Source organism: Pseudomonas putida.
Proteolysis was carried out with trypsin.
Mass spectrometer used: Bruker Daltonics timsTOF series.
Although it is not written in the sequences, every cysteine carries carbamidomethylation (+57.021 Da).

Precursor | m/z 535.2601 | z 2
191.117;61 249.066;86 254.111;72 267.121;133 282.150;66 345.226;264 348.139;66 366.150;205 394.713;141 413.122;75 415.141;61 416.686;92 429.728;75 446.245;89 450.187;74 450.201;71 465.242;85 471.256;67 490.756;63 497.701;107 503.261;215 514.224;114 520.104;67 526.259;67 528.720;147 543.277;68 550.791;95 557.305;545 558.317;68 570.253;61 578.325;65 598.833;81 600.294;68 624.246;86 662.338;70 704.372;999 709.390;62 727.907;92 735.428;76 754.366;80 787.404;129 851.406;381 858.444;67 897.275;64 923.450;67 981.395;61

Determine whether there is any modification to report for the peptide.
Yes, it is modified: oxidation on M3.

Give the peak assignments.
345.226 [y3+], 557.305 [y5+], 704.372 [y6+], 851.406 [y7+], 366.150 [b3+], 858.444 [y8-CH4SO+], 348.139 [b3-H2O+], 191.117 [a2+], 503.261 [prec-CH4SO++], 526.259 [prec-H2O++]

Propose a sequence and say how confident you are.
{"FAM(ox)FPDIGR": "confident, 99%"}

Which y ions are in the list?
y3, y5, y6 and y7.

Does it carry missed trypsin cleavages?
No.

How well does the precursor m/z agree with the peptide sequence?
Theoretical m/z 535.2604; mass error -0.6 ppm.